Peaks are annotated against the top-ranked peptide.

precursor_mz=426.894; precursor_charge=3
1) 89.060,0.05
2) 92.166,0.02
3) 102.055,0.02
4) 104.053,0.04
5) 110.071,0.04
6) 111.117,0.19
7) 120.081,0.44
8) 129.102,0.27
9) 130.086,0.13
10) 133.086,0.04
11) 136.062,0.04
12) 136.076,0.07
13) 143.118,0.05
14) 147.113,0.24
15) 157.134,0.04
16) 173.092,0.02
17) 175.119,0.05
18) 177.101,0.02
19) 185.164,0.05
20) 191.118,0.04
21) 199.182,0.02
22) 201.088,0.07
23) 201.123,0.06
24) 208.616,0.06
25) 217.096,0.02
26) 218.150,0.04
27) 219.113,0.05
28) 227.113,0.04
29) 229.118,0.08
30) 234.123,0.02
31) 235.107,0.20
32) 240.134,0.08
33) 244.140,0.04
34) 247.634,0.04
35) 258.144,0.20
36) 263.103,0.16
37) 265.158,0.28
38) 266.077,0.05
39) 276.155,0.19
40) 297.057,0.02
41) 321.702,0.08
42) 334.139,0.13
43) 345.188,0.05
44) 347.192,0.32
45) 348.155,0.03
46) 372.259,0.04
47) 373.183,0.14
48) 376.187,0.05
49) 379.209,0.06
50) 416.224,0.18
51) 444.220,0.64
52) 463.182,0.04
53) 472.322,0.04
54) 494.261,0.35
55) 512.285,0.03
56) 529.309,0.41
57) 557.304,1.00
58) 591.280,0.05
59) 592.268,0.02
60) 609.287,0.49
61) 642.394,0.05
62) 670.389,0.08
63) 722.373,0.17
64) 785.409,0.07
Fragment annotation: 147.113 = y1 +K, 276.155 = y2 +E, 347.192 = y3 +A, 494.261 = y4 +F, 247.634 = y4^2+, 609.287 = y5 +D, 722.373 = y6 +L, 244.140 = b2 +SR, 373.183 = b3 +E, 444.220 = b4 +A, 557.304 = b5 +L, 670.389 = b6 +L, 785.409 = b7 +D, 129.102 = y1-18, 130.086 = y1-17, 258.144 = y2-18, 591.280 = y5-18, 227.113 = b2-17, 345.188 = a3, 416.224 = a4, 529.309 = a5, 642.394 = a6, 173.092 = int(EA-28), 191.118 = int(FA-28), 201.088 = int(EA), 201.123 = int(LD-28), 219.113 = int(FA), 229.118 = int(LD), 235.107 = int(DF-28), 263.103 = int(DF), 334.139 = int(DFA), 348.155 = int(FAE), 376.187 = int(LDF), 463.182 = int(DFAE), 102.055 = immonium E, 120.081 = immonium F
Interpretation: SREALLDFAEK (high)
Chemical formula: C56H91N15O19 | Calculated monoisotopic mass: 1277.6616 Da | Matched intensity: 81% | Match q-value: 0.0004 | Protein match: Argininosuccinate synthase (argG, B8GXL9) | Protein positions: 157-167 | Organism: Caulobacter vibrioides | Residues the ladder does not order: S1-R2

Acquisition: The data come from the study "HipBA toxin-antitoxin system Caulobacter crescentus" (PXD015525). Species sampled: Caulobacter vibrioides NA1000. Experimental condition: strain: NA1000; material: cells; genotype: wild type; time: exponential phase; medium: PYE; extract: SCX fraction, IMAC phosphopeptide enrichment. enzyme=trypsin. These are HCD spectra acquired on Q Exactive.